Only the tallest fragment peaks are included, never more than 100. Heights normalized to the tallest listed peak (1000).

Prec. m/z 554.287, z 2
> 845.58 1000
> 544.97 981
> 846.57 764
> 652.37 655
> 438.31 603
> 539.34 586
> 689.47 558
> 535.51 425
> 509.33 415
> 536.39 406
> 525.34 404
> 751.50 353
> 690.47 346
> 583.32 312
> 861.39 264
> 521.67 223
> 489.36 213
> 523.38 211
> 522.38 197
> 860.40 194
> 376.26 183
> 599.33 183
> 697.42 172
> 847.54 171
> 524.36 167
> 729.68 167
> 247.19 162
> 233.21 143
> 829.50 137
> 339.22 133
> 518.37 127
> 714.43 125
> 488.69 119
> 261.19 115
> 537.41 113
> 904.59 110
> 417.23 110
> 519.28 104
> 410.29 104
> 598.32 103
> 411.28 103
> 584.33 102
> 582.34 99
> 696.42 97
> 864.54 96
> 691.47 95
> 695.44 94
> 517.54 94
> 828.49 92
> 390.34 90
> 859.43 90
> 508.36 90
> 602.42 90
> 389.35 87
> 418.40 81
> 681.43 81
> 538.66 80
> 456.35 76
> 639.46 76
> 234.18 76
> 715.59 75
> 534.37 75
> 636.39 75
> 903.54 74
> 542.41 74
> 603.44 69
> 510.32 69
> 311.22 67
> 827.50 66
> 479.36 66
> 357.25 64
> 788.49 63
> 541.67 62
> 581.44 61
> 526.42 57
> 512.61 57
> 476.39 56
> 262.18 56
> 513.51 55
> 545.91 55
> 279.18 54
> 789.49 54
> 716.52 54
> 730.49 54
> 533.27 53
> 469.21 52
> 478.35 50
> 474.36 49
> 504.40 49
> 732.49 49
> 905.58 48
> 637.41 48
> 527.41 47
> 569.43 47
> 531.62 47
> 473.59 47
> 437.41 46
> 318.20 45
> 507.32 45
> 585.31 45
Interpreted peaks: 376.26: y4; 539.34: y5 +Y; 652.37: y6 +I; 751.50: y7 +V; 864.54: y8 +I; 357.25: b3 +ENI; 456.35: b4 +V; 569.43: b5 +I; 732.49: b6 +Y; 904.59: b8 +GD; 339.22: b3-H2O; 438.31: b4-H2O; 714.43: b6-H2O; 544.97: precursor-H2O²⁺; 715.59: b6-H2O isotope; 905.58: b8 isotope
Interpretation: ENIVIYGDGK [98%]
Mods: none; Monoisotopic mass: 1106.5608 Da; Bonds covered: 6 of 9; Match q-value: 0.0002; From protein: 23S rRNA (Uracil-5-)-methyltransferase RumA (23S rRNA(M-5-U1939)-methyltransferase) (rumA, Q180P1); Protein positions: 256-265; Taxon: Clostridioides difficile

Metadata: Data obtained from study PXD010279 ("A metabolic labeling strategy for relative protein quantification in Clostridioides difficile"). Sample: Clostridioides difficile 630. Digestion: trypsin. The fragmentation method was CID, and the measurements were made on LTQ Orbitrap Velos. Expect fragment mass errors of up to 0.5 m/z.